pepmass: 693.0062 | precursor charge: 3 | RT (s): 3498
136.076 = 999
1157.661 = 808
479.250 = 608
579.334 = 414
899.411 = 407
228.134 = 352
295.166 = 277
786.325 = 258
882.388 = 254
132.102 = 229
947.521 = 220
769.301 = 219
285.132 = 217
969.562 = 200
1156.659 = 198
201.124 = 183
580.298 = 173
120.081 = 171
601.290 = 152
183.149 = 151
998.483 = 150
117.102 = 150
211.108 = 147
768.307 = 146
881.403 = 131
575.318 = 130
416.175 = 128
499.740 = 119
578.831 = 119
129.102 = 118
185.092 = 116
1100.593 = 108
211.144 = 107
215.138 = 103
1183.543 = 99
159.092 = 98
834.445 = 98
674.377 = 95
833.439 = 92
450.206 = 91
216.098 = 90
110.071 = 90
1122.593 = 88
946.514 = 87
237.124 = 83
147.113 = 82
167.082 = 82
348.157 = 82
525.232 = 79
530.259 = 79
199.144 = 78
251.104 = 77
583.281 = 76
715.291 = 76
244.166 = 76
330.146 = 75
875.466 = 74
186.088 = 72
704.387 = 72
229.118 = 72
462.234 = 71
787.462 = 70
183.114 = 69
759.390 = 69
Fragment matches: 132.10: y1, 295.17: y2, 479.25: y4, 580.30: y5, 229.12: b2, 715.29: b7, 786.33: b8, 899.41: b9, 998.48: b10, 211.11: b2-H2O, 525.23: b5-H2O, 769.30: b8-NH3, 881.40: b9-H2O, 882.39: b9-NH3, 201.12: a2, 167.08: internal PS-H2O, 185.09: internal PS, 186.09: internal AN, 216.10: internal SQ, 228.13: internal VAG, 251.10: internal SY, 330.15: internal PSY-H2O, 348.16: internal PSY, 136.08: immonium Y
Sequences that fit:
1. EVANEGDALVAGGVSQTPSYL - 0.99
Formula: C89H141N23O34; Error: -2.1 ppm

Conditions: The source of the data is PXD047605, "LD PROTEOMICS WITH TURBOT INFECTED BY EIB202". Sample species: Scophthalmus maximus. Conditions of this sample: material: liver lipid droplets; time: 48 hours post-injection; treatment: PBS injection (control). The enzyme used for digestion was trypsin. Run on Q Exactive HF, fragmented with HCD.